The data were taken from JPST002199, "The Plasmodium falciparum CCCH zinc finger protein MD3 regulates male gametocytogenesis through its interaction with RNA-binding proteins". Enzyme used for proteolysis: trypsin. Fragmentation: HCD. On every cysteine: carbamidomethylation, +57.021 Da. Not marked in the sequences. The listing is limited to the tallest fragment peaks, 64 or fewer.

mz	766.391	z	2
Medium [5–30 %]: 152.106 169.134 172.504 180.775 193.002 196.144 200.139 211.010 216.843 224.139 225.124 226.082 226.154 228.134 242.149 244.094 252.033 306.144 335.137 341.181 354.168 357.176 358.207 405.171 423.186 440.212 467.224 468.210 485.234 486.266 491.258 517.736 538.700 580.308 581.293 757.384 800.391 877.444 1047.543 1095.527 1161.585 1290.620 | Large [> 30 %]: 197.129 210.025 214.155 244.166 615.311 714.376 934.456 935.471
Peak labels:
- 244.166: y2 +PK
- 358.207: y3 +N
- 486.266: y4 +Q
- 615.311: y5 +E
- 714.376: y6 +V
- 877.444: y7 +Y
- 934.456: y8 +G
- 1047.543: y9 +L
- 1161.585: y10 +N
- 581.293: y10(2+)
- 1290.620: y11 +E
- 242.149: b2 +QL
- 485.234: b4 +EN
- 226.154: y2-18
- 341.181: y3-17
- 224.139: b2-18
- 225.124: b2-17
- 354.168: b3-17
- 467.224: b4-18
- 468.210: b4-17
- 580.308: b5-18
- 800.391: b7-18
- 214.155: a2
- 757.384: precursor-18(2+)
- 200.139: internal-NL-28
- 226.082: internal-EN-18
- 228.134: internal-NL
- 244.094: internal-EN
- 357.176: internal-LEN
Putative peptide: QLENLGYVEQNPK, 99%
PTMs: none
Matched intensity: 66%
Bond coverage: 10 of 12
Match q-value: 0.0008
Specificity: one end was not made by the enzyme